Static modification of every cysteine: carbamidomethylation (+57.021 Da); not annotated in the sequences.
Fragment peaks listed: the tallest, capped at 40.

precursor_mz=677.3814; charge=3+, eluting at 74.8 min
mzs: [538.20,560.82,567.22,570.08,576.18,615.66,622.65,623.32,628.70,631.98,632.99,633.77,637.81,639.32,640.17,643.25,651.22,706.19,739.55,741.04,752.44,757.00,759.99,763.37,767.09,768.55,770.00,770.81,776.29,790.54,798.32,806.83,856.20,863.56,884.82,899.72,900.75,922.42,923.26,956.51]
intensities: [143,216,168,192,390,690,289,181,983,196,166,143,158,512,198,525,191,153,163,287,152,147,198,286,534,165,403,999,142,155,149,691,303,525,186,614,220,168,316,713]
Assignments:
576.18 → b11++
615.66 → y17+++
639.32 → y6+
640.17 → y6+ M+1
739.55 → y14++
806.83 → b15++
856.20 → b16++
899.72 → b17++
922.42 → y17++
956.51 → b18++
What it could be:
  DAPIRPGVKDTLKYGVSIT (prob. 0.99)
Formula: C91H152N24O28 | Calculated monoisotopic mass: 2029.1208 Da | Mass error: +0.8 ppm | Explained intensity: 34% | Cleavages seen: 8 of 18 | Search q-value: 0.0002 | Residues whose order the peaks leave open: D1-A2, P3-R5, P6-T11, L12-K13, Y14-G15

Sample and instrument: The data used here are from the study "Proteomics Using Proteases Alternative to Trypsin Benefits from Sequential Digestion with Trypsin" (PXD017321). Taxonomy: Schizosaccharomyces pombe OY26. Experimental condition: strain: oy26; material: whole cell lysate; extract: in-gel digest with AspN. Digestion of the proteins employed Asp-N. Acquired on LTQ Orbitrap Elite with CID. Low-resolution MS/MS; allow 0.5 m/z on fragment masses.